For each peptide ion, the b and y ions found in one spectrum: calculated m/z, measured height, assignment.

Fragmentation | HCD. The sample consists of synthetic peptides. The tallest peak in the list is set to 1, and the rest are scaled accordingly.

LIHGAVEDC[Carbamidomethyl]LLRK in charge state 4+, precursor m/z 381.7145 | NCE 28
147.113:0.256 y1
303.214:0.096 y2
345.210:0.344 y5(2+)
402.723:0.247 y6(2+)
416.298:0.470 y3
433.228:1.000 y11(3+)
467.245:0.513 y7(2+)
470.922:0.651 y12(3+)
492.293:0.281 b5
516.779:0.175 y8(2+)
529.382:0.198 y4
580.808:0.748 y10(2+)
649.338:0.244 y11(2+)
689.413:0.126 y5
804.440:0.111 y6
933.482:0.141 y7

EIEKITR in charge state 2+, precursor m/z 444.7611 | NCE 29
175.119:0.624 y1
276.167:0.361 y2
323.698:0.187 y5(2+)
380.240:0.176 y6(2+)
389.251:0.605 y3
517.346:0.407 y4
646.388:1.000 y5

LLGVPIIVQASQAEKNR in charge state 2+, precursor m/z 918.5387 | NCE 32
175.119:0.029 y1
227.175:0.313 b2
284.197:0.639 b3
289.162:0.031 y2
383.265:0.086 b4
417.257:0.059 y3
480.318:0.040 b5
516.265:0.028 y9(2+)
546.299:0.032 y4
565.799:0.038 y10(2+)
593.402:0.040 b6
617.337:0.044 y5
622.341:0.107 y11(2+)
678.883:0.025 y12(2+)
706.486:0.028 b7
727.410:0.953 y13(2+)
745.395:0.039 y6
776.944:0.030 y14(2+)
805.455:0.052 y15(2+)
832.427:0.136 y7
861.997:0.017 y16(2+)
903.464:0.178 y8
1004.650:0.004 b10
1031.523:0.265 y9
1130.591:0.325 y10
1243.675:0.169 y11
1356.759:0.055 y12
1453.812:1.000 y13
1609.902:0.034 y15